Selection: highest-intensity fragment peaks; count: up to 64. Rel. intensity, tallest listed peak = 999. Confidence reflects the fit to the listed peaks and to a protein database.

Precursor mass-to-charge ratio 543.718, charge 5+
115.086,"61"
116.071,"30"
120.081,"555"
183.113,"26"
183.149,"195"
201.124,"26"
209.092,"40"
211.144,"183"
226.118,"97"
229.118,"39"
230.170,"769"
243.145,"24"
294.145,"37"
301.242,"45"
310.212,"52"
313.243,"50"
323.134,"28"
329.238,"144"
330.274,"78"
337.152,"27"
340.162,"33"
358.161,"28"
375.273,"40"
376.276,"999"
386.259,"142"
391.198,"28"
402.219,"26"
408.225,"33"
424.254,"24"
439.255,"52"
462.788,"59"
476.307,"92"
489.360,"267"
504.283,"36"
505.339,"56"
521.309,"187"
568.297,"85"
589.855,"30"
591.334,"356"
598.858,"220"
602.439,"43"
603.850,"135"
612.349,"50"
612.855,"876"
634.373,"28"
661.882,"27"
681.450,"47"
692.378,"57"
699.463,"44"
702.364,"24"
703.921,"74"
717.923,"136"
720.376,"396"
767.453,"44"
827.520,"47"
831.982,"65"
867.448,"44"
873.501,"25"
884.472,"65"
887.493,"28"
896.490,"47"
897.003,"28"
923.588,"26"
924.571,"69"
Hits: unidentified
Measured neutral mass: 2713.554 Da

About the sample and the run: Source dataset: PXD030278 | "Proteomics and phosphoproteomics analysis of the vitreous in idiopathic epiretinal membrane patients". The sample comes from Homo sapiens. Sample details: material: vitreous humor. The sample was digested using trypsin. Recorded with HCD fragmentation (instrument: Orbitrap Exploris 480).